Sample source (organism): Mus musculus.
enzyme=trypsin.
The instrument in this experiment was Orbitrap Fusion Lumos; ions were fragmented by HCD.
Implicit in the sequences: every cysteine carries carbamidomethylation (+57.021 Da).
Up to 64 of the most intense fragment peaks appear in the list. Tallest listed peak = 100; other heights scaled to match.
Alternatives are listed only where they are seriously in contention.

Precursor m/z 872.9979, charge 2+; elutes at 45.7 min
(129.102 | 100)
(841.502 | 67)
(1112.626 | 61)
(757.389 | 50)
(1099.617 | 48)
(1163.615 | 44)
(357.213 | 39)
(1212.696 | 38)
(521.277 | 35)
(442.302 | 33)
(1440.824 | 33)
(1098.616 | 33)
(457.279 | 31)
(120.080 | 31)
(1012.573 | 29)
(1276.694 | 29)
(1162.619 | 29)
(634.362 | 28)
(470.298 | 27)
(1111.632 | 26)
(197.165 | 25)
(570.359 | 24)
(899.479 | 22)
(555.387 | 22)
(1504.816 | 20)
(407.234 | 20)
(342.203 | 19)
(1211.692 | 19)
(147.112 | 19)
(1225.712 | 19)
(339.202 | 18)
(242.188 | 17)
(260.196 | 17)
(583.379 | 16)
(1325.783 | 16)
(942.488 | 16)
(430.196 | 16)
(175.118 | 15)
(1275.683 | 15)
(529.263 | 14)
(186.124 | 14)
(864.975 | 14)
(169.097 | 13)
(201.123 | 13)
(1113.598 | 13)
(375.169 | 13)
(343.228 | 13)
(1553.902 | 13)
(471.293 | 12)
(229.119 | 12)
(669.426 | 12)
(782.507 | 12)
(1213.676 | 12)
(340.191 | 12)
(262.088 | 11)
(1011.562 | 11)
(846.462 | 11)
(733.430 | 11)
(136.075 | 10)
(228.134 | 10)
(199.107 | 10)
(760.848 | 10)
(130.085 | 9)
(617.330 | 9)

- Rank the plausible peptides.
  #1 KLDILSNDLVINM[+15.9949]LK, secure

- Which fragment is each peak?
  129.102 -> y1-H2O+ | 130.085 -> y1-NH3+ | 147.112 -> y1+ | 242.188 -> b2+ | 260.196 -> y2+ | 339.202 -> b3-H2O+ | 340.191 -> b3-NH3+ | 342.203 -> internal LDI | 357.213 -> b3+ | 375.169 -> internal INM[+15.9949] | 407.234 -> y3+ | 430.196 -> internal LSND | 442.302 -> a4+ | 457.279 -> y4-CH4SO+ | 470.298 -> b4+ | 521.277 -> y4+ | 555.387 -> a5+ | 570.359 -> y5-CH4SO+ | 583.379 -> b5+ | 617.330 -> y5-NH3+ | 634.362 -> y5+ | 669.426 -> y6-CH4SO+ | 733.430 -> y6+ | 899.479 -> b8+ | 1012.573 -> b9+ | 1098.616 -> y10-CH4SO+ | 1111.632 -> b10+ | 1162.619 -> y10+ | 1211.692 -> y11-CH4SO+ | 1275.683 -> y11+

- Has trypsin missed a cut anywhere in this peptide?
  1, C-terminal to K1.

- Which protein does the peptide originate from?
  Fructose-1,6-bisphosphatase 1 (Fbp1, Q9QXD6), residues 73 to 87; the same sequence is also encoded elsewhere (other genes: 1).

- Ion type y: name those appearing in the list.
  y1, y2, y3, y4, y5, y6, y10 and y11.